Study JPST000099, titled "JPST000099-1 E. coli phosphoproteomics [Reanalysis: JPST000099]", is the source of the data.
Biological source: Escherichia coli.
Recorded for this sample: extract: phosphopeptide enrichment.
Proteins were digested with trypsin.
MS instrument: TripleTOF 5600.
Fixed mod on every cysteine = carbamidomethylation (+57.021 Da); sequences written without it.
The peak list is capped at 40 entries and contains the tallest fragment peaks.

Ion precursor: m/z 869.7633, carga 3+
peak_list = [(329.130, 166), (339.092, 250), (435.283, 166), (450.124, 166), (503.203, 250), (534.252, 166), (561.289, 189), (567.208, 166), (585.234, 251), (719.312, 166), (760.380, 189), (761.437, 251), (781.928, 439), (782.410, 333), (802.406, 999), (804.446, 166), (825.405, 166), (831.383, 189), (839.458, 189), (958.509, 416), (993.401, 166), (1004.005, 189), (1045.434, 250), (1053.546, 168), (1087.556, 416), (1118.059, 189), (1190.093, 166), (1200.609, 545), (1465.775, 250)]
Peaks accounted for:
802.41,y7
958.51,y9 +GV
1087.56,y10 +E
1200.61,y11 +I
1465.78,y13 +HK
781.93,y14++ +P
1004.01,y18++
1053.55,y19++ +V
1118.06,y20++ +E
1190.09,y22++ +GS
1045.43,b10
825.41,b15++
Assignment: NNGSEVQ(deam)SLDPHKIEGVPESNISR, 0.80